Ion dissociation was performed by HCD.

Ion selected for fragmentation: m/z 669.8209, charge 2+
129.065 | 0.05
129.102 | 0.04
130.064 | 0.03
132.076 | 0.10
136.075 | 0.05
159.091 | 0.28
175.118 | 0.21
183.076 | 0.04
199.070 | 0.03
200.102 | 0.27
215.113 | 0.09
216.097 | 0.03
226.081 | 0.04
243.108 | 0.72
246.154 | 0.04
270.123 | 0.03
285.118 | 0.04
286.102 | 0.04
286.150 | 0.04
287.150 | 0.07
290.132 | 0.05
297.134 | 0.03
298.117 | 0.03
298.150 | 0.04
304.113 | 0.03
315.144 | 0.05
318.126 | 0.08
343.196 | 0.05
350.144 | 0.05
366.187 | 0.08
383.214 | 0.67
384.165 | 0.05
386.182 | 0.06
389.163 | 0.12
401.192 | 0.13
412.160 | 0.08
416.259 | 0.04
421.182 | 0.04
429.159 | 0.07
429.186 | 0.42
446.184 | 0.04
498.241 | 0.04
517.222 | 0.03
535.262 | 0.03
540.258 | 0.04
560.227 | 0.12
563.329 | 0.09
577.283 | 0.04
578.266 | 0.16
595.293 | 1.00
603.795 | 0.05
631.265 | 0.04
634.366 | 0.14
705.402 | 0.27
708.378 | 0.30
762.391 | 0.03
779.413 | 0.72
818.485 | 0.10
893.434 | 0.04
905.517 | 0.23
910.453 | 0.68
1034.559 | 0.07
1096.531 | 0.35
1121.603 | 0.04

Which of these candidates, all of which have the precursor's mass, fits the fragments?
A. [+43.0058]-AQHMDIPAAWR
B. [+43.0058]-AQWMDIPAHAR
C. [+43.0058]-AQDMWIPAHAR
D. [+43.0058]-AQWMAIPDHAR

The answer is D. Matched b and y ions per candidate: 3 for A, 9 for B, 5 for C and 14 for D.

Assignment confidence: confident, 99%
Assigned peaks:
mz,ion
175.118,y1
246.154,y2
383.214,y3
498.241,y4
595.293,y5
298.150,y5(2+)
708.378,y6
779.413,y7
910.453,y8
1096.531,y9
243.108,b2
429.186,b3
560.227,b4
631.265,b5
366.187,y3-NH3
577.283,y5-H2O
578.266,y5-NH3
762.391,y7-NH3
893.434,y8-NH3
540.258,y9-NH3(2+)
603.795,y10-H2O(2+)
226.081,b2-NH3
412.160,b3-NH3
215.113,a2
401.192,a3
287.150,internal QW-CO
290.132,internal WM-CO
315.144,internal QW
318.126,internal WM
350.144,internal PDH
389.163,internal WMA
421.182,internal PDHA
446.184,internal QWM
517.222,internal QWMA
159.091,immonium W
Looks chimeric with: AGSSESIAAFIQR, 2+, precursor 668.85. Ions: b2 129.065, b3 216.097, y3 416.259, y4 563.329, y5 634.366, y6 705.402, y7 818.485, y8 905.517, y9 1034.559